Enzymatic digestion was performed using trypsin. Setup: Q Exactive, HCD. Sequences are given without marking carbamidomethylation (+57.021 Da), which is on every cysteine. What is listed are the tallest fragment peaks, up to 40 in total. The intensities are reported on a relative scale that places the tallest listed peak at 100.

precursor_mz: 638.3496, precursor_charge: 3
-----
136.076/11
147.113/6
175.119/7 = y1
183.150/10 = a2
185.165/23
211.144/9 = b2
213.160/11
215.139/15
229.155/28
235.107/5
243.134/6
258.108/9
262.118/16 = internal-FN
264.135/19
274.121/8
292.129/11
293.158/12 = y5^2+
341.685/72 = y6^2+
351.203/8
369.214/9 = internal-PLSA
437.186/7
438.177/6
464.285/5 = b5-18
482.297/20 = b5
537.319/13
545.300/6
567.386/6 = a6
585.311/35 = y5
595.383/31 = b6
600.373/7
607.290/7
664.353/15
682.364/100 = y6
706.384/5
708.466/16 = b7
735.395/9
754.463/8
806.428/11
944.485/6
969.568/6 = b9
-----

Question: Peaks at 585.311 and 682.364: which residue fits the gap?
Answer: The difference is 97.053, which corresponds to proline (P), residue mass 97.053.

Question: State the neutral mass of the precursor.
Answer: 1912.027 Da, i.e. (m/z − 1.00728) × 3.

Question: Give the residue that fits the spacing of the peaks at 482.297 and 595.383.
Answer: The gap is 113.086, which matches leucine or isoleucine (L/I), residue mass 113.084.

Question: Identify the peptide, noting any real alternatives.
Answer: {"IPLSALIFNFDPPQQGR": 0.99}

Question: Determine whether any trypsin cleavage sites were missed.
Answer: None were missed.

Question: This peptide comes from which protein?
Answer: Peptidase M3A/M3B catalytic domain-containing protein (PSYICH_LOCUS12174, A0A9P0CY59), residues 479 to 495.

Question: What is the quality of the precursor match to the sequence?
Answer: Referenced to the computed m/z of 638.3475, the error is +3.3 ppm.

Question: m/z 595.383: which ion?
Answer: The ion at m/z 595.383 is b6, corresponding to the first 6 residues (IPLSAL), charge 1+.